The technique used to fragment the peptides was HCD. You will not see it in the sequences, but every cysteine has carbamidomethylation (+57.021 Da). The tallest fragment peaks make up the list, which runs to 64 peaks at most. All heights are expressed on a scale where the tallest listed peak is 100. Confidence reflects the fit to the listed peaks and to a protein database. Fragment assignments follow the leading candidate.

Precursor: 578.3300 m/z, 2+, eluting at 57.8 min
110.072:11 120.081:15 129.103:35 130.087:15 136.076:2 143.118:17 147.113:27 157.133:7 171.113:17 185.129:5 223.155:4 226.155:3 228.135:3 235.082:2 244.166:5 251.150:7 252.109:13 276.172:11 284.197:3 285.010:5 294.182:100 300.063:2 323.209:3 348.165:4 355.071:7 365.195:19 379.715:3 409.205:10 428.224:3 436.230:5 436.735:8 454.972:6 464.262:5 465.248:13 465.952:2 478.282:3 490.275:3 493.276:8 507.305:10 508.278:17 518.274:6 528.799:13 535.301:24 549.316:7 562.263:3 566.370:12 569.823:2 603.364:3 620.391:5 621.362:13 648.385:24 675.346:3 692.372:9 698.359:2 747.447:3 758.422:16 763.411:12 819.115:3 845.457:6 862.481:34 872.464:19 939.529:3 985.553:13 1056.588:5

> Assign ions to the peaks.
147.11 (y1) | 294.18 (y2) | 409.21 (y3) | 508.28 (y4) | 621.36 (y5) | 758.42 (y6) | 379.72 (y6++) | 872.46 (y7) | 436.74 (y7++) | 985.55 (y8) | 493.28 (y8++) | 1056.59 (y9) | 528.80 (y9++) | 171.11 (b2) | 284.20 (b3) | 535.30 (b5) | 648.39 (b6) | 747.45 (b7) | 862.48 (b8) | 129.10 (y1-H2O) | 130.09 (y1-NH3) | 276.17 (y2-H2O) | 428.22 (y7-NH3++) | 518.27 (b5-NH3) | 845.46 (b8-NH3) | 143.12 (a2) | 507.31 (a5) | 620.39 (a6) | 569.82 (precursor-NH3++) | 157.13 (AI-CO internal) | 185.13 (AI internal) | 223.16 (HI-CO internal) | 228.14 (IN internal) | 251.15 (HI internal) | 252.11 (NH internal) | 365.20 (INH internal) | 436.23 (AINH internal) | 464.26 (NHIV internal) | 465.25 (HIVD internal) | 478.28 (INHI internal) | 110.07 (H immonium) | 120.08 (F immonium)

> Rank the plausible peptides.
VAINHIVDFK (0.99)

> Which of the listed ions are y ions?
y1, y2, y3, y4, y5, y6, y7, y8 and y9.

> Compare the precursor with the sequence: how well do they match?
The expected m/z is 578.3297, making the error +0.6 ppm.

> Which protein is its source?
Ribonuclease P protein subunit p30 (RPP30, P78346), residues 33 to 42.